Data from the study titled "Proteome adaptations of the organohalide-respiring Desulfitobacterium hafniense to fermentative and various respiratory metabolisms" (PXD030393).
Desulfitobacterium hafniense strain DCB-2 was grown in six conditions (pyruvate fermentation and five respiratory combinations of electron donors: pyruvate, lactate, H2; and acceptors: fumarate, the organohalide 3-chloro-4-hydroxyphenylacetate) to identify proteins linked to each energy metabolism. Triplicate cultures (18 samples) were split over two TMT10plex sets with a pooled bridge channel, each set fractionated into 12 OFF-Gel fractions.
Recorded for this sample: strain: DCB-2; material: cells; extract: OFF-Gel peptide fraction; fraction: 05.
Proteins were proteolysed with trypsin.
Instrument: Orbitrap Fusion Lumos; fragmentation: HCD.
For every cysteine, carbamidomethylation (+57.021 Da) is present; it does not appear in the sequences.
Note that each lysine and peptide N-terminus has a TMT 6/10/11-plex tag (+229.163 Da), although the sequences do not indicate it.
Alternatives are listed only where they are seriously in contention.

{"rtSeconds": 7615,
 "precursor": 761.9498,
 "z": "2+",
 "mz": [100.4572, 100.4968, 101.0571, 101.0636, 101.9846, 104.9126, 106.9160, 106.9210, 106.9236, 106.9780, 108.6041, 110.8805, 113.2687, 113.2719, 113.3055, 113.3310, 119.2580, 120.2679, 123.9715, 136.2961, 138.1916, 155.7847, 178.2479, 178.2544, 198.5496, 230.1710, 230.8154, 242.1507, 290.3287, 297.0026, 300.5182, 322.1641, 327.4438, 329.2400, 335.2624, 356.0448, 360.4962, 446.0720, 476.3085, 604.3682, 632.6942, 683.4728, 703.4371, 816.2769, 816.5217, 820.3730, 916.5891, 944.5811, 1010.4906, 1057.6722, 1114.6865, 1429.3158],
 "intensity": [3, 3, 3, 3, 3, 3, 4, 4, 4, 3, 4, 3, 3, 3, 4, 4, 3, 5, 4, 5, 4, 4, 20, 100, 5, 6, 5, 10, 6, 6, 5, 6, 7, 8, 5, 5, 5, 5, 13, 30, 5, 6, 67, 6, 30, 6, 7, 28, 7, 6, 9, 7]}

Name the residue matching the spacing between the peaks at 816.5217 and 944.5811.
The gap amounts to 128.0594; the matching residue is glutamine (Q) at residue mass 128.0586.

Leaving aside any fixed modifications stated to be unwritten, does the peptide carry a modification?
Modifications to report: none.

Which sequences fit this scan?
{"VFQVLQLGVAGY": "very strong"}

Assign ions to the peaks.
| m/z | ion |
|---|---|
| 230.1710 | intact tag |
| 329.2400 | b1 |
| 476.3085 | b2 |
| 604.3682 | b3 |
| 703.4371 | b4 |
| 816.5217 | b5 |
| 916.5891 | a6 |
| 944.5811 | b6 |
| 1057.6722 | b7 |
| 1114.6865 | b8 |

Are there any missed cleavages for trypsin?
Missed cleavages: none.

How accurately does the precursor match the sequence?
Theoretical m/z 761.9452; mass error +6.1 ppm.

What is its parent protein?
Stage 0 sporulation protein A homolog (Dhaf_2789, B8FX94), residues 90 to 101.

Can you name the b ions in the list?
b1, b2, b3, b4, b5, b6, b7 and b8.